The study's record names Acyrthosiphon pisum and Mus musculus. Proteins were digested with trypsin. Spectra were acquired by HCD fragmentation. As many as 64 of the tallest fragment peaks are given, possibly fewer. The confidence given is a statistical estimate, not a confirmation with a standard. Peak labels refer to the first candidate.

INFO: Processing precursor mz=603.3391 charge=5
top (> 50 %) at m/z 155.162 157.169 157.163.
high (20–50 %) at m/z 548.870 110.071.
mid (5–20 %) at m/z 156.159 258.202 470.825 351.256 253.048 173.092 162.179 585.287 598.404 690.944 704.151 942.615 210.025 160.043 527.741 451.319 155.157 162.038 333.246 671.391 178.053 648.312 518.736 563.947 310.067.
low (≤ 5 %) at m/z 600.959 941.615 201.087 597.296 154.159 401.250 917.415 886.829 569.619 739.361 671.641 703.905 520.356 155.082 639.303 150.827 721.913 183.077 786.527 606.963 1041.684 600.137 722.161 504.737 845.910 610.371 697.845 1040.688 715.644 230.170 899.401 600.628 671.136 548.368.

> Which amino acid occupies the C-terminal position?
Lysine, i.e. K.

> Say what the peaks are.
immonium H at 110.07; a2 at 173.09; b2-H2O at 183.08; b2 at 201.09; y1 at 451.32; y3(2+) at 470.83; b9-H2O(2+) at 518.74; y4(2+) at 520.36; b9(2+) at 527.74; y5(2+) at 548.87; b15(3+) at 563.95; y6(2+) at 598.40; b11-H2O(2+) at 639.30; b11(2+) at 648.31; y8(2+) at 690.94; b12(2+) at 697.85; b13-H2O(2+) at 739.36; b8-H2O at 899.40; b8 at 917.42

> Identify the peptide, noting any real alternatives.
- EAMATRQEHIQVTHGQVGVGK(tmtpro)K(tmtpro), 0.99

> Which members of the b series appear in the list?
b2, b8, b9, b11, b12 and b15.